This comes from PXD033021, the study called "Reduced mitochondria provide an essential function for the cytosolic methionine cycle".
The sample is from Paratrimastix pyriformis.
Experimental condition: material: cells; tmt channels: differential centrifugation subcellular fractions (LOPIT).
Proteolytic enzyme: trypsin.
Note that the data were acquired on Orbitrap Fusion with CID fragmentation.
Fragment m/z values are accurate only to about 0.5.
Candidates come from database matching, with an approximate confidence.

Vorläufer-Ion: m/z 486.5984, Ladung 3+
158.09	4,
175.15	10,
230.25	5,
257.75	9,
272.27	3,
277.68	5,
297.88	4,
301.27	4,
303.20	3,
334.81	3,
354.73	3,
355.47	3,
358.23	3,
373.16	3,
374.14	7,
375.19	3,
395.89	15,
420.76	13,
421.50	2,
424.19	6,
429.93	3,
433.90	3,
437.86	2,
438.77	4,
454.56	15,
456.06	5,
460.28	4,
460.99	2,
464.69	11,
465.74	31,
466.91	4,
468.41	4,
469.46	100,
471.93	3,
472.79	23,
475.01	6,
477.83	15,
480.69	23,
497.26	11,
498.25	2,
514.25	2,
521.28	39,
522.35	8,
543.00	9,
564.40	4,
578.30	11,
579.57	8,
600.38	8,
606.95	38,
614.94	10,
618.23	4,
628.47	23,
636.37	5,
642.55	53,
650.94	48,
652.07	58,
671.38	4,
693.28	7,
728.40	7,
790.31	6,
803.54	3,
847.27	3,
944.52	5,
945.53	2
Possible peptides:
  (tmt)-AGRPGPGDFAGAR | very high
Molecular formula: C60[13C]4H101N20[15N]O18
Error: -0.3 ppm
Bonds covered: 12 of 12
Organism: Paratrimastix pyriformis
Observed mass: 1456.773 Da
Fragment annotation:
158.09	4 "y1-17",
175.15	10 "y1",
230.25	5 "unassigned",
257.75	9 "b3^2",
272.27	3 "unassigned",
277.68	5 "unassigned",
297.88	4 "unassigned",
301.27	4 "b1",
303.20	3 "y3",
334.81	3 "unassigned",
354.73	3 "unassigned",
355.47	3 "unassigned",
358.23	3 "b2",
373.16	3 "unassigned",
374.14	7 "unassigned",
375.19	3 "unassigned",
395.89	15 "y8^2",
420.76	13 "unassigned",
421.50	2 "unassigned",
424.19	6 "y9^2",
429.93	3 "unassigned",
433.90	3 "unassigned",
437.86	2 "unassigned",
438.77	4 "unassigned",
454.56	15 "unassigned",
456.06	5 "unassigned",
460.28	4 "unassigned",
460.99	2 "unassigned",
464.69	11 "unassigned",
465.74	31 "unassigned",
466.91	4 "unassigned",
468.41	4 "unassigned",
469.46	100 "b8^2",
471.93	3 "unassigned",
472.79	23 "y10^2",
475.01	6 "unassigned",
477.83	15 "unassigned",
480.69	23 "precursor-18^3",
497.26	11 "b3-17",
498.25	2 "b3-17+i",
514.25	2 "b3",
521.28	39 "y5",
522.35	8 "y5+i",
543.00	9 "b9^2",
564.40	4 "unassigned",
578.30	11 "b10^2",
579.57	8 "unassigned",
600.38	8 "unassigned",
606.95	38 "b11^2",
614.94	10 "unassigned",
618.23	4 "unassigned",
628.47	23 "unassigned",
636.37	5 "y6",
642.55	53 "b12^2",
650.94	48 "unassigned",
652.07	58 "unassigned",
671.38	4 "unassigned",
693.28	7 "y7",
728.40	7 "unassigned",
790.31	6 "y8",
803.54	3 "unassigned",
847.27	3 "y9",
944.52	5 "y10",
945.53	2 "y10+i"